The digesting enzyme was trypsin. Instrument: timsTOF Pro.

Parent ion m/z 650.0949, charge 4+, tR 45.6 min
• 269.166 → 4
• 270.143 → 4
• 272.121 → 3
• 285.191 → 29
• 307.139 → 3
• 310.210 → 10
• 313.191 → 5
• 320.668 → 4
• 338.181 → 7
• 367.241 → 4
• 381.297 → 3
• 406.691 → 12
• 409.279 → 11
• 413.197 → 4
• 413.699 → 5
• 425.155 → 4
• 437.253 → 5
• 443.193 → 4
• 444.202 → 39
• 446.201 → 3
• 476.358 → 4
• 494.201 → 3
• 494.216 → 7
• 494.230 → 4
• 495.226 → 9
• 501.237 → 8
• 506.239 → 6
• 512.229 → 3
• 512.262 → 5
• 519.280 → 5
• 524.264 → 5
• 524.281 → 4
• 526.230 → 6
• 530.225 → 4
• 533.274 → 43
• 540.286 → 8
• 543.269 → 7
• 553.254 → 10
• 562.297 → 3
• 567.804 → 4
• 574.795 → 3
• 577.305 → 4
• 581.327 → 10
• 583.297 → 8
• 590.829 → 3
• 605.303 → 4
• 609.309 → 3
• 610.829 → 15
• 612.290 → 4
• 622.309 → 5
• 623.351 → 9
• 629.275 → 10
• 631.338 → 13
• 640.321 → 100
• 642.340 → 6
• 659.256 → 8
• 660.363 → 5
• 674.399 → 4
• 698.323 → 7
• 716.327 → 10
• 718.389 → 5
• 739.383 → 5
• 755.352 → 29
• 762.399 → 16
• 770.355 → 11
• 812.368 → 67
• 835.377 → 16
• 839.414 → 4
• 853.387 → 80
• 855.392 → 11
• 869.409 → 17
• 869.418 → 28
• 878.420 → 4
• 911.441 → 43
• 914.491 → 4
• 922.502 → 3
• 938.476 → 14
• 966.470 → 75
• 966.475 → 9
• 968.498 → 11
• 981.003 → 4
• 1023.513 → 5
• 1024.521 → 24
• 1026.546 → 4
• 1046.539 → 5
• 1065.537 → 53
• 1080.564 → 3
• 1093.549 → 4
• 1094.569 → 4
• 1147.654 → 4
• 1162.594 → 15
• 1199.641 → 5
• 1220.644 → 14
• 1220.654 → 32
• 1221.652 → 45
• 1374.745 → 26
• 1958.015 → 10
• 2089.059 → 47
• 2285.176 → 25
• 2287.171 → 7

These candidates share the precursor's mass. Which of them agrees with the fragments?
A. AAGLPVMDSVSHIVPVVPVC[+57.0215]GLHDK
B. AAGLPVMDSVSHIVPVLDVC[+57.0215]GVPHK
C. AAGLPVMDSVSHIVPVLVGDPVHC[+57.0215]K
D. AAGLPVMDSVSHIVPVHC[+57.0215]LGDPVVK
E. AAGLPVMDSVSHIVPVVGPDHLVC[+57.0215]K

Candidate C, AAGLPVMDSVSHIVPVLVGDPVHC[+57.0215]K. Matched b and y ions by option: 13 for A, 15 for B, 22 for C, 13 for D and 14 for E.

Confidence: near certain, 99%
Fragment annotation: 285.191 (a4) | 307.139 (y2) | 313.191 (b4) | 320.668 (y5^2+) | 338.181 (internal SHI) | 406.691 (y7^2+) | 409.279 (internal IVPV) | 437.253 (internal VSHI) | 443.193 (internal PVMD) | 444.202 (y3) | 494.216 (internal PVHC[+57.0215]) | 530.225 (internal PVMDS) | 543.269 (y4) | 562.297 (y10^2+) | 581.327 (internal PVLVGD) | 583.297 (b12^2+) | 610.829 (y11^2+) | 640.321 (y5) | 660.363 (y12^2+) | 755.352 (y6) | 762.399 (y21^3+) | 812.368 (y7) | 911.441 (y8) | 1024.521 (y9) | 1094.569 (y20^2+) | 1199.641 (y22^2+) | 1220.644 (y11) | 1958.015 (b20) | 2089.059 (y19) | 2285.176 (y21)